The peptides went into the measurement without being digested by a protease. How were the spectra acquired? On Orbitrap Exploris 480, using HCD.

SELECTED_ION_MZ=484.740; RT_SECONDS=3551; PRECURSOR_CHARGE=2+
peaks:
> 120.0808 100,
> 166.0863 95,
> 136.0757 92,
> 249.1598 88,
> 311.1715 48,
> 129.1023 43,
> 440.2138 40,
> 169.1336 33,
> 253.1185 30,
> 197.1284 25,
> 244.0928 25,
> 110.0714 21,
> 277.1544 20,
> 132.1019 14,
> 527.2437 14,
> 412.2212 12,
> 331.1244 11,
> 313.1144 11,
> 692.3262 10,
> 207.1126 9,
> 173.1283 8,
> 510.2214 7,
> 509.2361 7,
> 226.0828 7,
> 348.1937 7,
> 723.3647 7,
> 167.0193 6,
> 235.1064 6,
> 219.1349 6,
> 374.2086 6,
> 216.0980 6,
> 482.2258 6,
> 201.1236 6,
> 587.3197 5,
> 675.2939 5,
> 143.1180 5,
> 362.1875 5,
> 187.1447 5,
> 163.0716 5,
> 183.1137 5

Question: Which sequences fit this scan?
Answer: YLPVNESF
Estimated probability: 98%
Close rivals: nothing close

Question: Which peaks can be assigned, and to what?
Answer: 166.09 -> y1 +F; 253.12 -> y2 +S; 692.33 -> y6; 277.15 -> b2 +YL; 374.21 -> b3 +P; 587.32 -> b5 +VN; 235.11 -> y2-H2O; 675.29 -> y6-NH3; 249.16 -> a2; 169.13 -> internal PV-CO; 197.13 -> internal PV; 216.10 -> internal NE-CO; 226.08 -> internal NE-H2O; 244.09 -> internal NE; 311.17 -> internal PVN; 313.11 -> internal NES-H2O; 331.12 -> internal NES; 440.21 -> internal PVNE; 527.24 -> internal PVNES; 120.08 -> immonium F; 136.08 -> immonium Y

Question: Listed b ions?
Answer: b2, b3 and b5.

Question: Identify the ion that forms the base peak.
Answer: Assignment for m/z 120.0808: immonium F, i.e. the immonium ion of phenylalanine.

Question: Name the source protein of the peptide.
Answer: Elongation factor 2 (EEF2, P13639, Homo sapiens), residues 787 to 794.